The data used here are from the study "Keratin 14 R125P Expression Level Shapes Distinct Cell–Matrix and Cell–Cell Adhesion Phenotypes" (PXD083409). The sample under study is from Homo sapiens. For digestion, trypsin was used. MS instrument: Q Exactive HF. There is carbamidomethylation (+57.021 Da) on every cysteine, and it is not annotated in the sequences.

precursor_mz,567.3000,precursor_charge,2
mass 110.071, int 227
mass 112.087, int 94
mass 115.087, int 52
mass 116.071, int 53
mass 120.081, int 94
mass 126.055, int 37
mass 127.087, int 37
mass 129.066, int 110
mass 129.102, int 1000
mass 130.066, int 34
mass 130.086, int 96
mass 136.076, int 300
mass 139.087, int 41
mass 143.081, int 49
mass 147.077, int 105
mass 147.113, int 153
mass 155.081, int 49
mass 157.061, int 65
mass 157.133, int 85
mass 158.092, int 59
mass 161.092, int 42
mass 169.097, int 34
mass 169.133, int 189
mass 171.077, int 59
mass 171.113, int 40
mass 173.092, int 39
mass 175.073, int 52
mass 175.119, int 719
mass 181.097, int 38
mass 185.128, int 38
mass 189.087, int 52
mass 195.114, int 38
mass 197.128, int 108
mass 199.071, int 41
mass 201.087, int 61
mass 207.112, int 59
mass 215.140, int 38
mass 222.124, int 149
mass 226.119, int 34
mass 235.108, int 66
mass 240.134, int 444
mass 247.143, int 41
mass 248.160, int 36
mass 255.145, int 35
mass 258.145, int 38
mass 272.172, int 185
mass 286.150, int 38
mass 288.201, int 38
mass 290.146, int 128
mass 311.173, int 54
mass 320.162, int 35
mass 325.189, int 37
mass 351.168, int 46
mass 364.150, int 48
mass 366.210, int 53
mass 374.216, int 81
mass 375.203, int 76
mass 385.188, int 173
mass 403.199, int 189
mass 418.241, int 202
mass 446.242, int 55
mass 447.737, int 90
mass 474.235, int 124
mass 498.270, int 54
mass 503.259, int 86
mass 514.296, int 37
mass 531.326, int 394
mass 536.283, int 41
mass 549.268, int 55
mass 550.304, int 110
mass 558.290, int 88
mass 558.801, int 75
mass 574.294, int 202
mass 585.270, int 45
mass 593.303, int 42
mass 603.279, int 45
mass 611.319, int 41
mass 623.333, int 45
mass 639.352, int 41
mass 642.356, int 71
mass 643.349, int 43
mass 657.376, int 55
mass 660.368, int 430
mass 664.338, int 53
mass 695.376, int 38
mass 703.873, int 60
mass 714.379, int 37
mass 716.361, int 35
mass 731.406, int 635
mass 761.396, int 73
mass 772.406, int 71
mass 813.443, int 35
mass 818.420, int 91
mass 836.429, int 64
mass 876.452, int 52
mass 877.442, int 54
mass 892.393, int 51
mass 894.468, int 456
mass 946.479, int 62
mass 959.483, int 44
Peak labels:
175.119 y1
290.146 y2
418.241 y3
531.326 y4
660.368 y5
731.406 y6
366.210 y6++
894.468 y7
447.737 y7++
240.134 b2
403.199 b3
474.235 b4
603.279 b5
716.361 b6
959.483 b8
158.092 y1-NH3
514.296 y4-NH3
642.356 y5-H2O
714.379 y6-NH3
876.452 y7-H2O
877.442 y7-NH3
222.124 b2-H2O
385.188 b3-H2O
585.270 b5-H2O
375.203 a3
446.242 a4
558.290 precursor-H2O++
173.092 int. AE-CO
201.087 int. AE
207.112 int. YA-CO
235.108 int. YA
364.150 int. YAE
112.087 imm(R-NH3)
136.076 imm(Y)
Suggested sequence: [Gln->pyro-Glu]-QKYAELKDR (prob. 99%)
Mods: cyclisation to pyroglutamate on the N-terminus | Chemical formula: C50H80N14O16 | Calculated monoisotopic mass: 1132.5877 Da | Precursor error: -2.0 ppm | Share of listed intensity explained: 51% | Cleavages seen: 7 of 8 | Source protein: Laminin subunit beta-3 (LAMB3, Q13751) | Residues: 1083-1091 | Order not shown by the fragments: Q1-K2